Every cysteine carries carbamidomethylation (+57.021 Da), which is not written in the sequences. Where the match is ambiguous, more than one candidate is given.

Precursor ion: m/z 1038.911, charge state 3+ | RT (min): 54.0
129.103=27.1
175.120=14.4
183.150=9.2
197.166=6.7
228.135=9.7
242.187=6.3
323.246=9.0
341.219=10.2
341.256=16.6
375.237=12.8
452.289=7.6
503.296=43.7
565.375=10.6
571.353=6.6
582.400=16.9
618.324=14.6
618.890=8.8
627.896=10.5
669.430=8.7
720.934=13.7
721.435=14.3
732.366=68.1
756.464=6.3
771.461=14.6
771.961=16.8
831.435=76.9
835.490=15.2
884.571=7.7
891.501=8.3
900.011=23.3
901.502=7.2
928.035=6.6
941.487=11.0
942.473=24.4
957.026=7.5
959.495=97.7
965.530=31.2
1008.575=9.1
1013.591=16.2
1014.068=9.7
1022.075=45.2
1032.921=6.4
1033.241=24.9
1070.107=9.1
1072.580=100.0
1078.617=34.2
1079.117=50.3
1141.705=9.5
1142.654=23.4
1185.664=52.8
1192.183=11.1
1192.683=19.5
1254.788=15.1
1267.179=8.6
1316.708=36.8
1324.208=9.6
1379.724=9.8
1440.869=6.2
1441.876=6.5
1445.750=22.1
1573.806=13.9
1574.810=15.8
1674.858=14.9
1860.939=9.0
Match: KLVQLSSKEKIWTQEMLLQVNDQSLR
Probability: 99%
Calculated monoisotopic mass: 3113.6907 Da
Explained intensity: 90%
Cleavages seen: 20 of 25
Taxon: Homo sapiens
Measured neutral mass: 3113.711 Da
Order not fixed by the main ion series: K1-L2, Q4-L5, K8-K10, S24-L25
Annotated peaks:
129.103=27.1 "?"
175.120=14.4 "y1"
183.150=9.2 "?"
197.166=6.7 "?"
228.135=9.7 "int VQ"
242.187=6.3 "b2"
323.246=9.0 "b3-H2O"
341.219=10.2 "int LVQ"
341.256=16.6 "b3"
375.237=12.8 "y3"
452.289=7.6 "b4-NH3"
503.296=43.7 "y4"
565.375=10.6 "b5-NH3"
571.353=6.6 "b10^2"
582.400=16.9 "b5"
618.324=14.6 "y5"
618.890=8.8 "b11-H2O^2"
627.896=10.5 "b11^2"
669.430=8.7 "b6"
720.934=13.7 "b12^2"
721.435=14.3 "b12^2 isotope"
732.366=68.1 "y6"
756.464=6.3 "b7"
771.461=14.6 "b13^2"
771.961=16.8 "b13^2 isotope"
831.435=76.9 "y7"
835.490=15.2 "b14^2"
884.571=7.7 "?"
891.501=8.3 "b15-NH3^2"
900.011=23.3 "b15^2"
901.502=7.2 "?"
928.035=6.6 "?"
941.487=11.0 "y8-H2O"
942.473=24.4 "y8-NH3"
957.026=7.5 "b16-NH3^2"
959.495=97.7 "y8"
965.530=31.2 "b16^2"
1008.575=9.1 "?"
1013.591=16.2 "?"
1014.068=9.7 "?"
1022.075=45.2 "b17^2"
1032.921=6.4 "?"
1033.241=24.9 "precursor-NH3^3"
1070.107=9.1 "b18-NH3^2"
1072.580=100.0 "y9"
1078.617=34.2 "b18^2"
1079.117=50.3 "b18^2 isotope"
1141.705=9.5 "b10"
1142.654=23.4 "b19^2"
1185.664=52.8 "y10"
1192.183=11.1 "b20^2"
1192.683=19.5 "b20^2 isotope"
1254.788=15.1 "b11"
1267.179=8.6 "?"
1316.708=36.8 "y11"
1324.208=9.6 "?"
1379.724=9.8 "?"
1440.869=6.2 "b12"
1441.876=6.5 "b12 isotope"
1445.750=22.1 "y12"
1573.806=13.9 "y13"
1574.810=15.8 "y13 isotope"
1674.858=14.9 "y14"
1860.939=9.0 "y15"

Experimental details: The sample derives from Homo sapiens. The digesting enzyme was trypsin. Spectra were acquired by HCD fragmentation.